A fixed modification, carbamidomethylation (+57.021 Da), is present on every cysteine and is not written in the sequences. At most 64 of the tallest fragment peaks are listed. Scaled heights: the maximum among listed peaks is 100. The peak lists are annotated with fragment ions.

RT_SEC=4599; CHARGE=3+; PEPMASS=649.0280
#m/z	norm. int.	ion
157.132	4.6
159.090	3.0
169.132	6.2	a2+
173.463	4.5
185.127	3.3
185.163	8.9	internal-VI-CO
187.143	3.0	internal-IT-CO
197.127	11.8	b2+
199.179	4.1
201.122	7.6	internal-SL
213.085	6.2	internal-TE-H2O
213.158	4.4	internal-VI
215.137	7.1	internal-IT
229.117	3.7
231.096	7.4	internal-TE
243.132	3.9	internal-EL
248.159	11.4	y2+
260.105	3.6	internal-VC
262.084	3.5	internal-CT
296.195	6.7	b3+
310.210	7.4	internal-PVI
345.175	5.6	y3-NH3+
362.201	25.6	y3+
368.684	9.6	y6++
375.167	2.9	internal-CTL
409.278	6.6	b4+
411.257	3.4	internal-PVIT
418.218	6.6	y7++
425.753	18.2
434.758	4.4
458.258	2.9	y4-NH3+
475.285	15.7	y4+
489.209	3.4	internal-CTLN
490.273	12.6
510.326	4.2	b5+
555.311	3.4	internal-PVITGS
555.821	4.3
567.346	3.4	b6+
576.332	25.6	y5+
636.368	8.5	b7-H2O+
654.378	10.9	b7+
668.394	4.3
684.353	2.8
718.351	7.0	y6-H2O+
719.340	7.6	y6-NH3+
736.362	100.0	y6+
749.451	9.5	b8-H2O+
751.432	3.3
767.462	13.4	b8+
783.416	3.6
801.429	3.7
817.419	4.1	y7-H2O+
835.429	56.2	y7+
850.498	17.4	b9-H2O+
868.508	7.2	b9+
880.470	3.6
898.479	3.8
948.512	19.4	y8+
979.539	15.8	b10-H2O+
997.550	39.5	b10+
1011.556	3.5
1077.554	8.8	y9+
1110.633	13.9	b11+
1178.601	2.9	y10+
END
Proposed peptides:
- VPVITGSLTELVCTLNTK	98%
PTMs: only the fixed ones | Matched intensity: 86% | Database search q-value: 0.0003 | Residues the ladder does not order: V1-P2, T17-K18

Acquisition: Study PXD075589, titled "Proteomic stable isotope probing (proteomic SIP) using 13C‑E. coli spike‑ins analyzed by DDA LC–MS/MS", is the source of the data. The protease used was trypsin. Spectra were recorded on Orbitrap Fusion using HCD fragmentation.